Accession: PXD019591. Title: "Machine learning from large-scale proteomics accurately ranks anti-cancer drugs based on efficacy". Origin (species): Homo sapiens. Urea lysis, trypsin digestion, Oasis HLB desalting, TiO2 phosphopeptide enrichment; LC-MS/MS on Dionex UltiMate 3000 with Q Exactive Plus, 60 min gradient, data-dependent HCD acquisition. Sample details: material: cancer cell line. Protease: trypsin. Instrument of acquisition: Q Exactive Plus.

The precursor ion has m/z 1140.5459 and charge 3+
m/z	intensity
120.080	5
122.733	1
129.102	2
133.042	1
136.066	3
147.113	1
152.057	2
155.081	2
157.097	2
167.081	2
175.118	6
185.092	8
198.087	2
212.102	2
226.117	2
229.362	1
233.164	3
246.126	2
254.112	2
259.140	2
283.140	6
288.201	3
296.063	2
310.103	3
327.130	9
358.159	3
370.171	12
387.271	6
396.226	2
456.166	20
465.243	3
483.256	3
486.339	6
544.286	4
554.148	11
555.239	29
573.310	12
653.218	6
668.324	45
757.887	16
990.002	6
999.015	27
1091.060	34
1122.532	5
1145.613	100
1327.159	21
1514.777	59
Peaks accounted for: 175.118 is y1 +R, 288.201 is y2 +L, 387.271 is y3 +V, 486.339 is y4 +V, 1145.613 is y11, 573.310 is y11++, 1514.777 is y15, 757.887 is y15++, 999.015 is y21++, 1091.060 is y23++ +PS, 296.063 is b2 +S(ph)Q, 554.148 is b4 +EE, 653.218 is b5 +V, 990.002 is y21-H2O++, 198.087 is b2-H3PO4, 327.130 is b3-H3PO4, 555.239 is b5-H3PO4, 668.324 is b6-H3PO4, 155.081 is int PG, 157.097 is int PS-CO, 167.081 is int PS-H2O, 185.092 is int PS, 212.102 is int PGG, 226.117 is int QP, 283.140 is int GQP, 358.159 is int EEV, 370.171 is int PSGQ, 396.226 is int PGGAL, 483.256 is int PGGALS
Candidate: S(ph)QEEVLPSSTTPSPGGALSPSGQPSSSATEVVLR
Chance of being right: 0.90
PTMs: phosphorylation on S1 | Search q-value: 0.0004 | Source protein: Bridging integrator 2 (BIN2, Q9UBW5) | Stretches of unproven order: S1-Q2, L6-T11, P12-S13, P14-S19, P20-Q23, P24-E30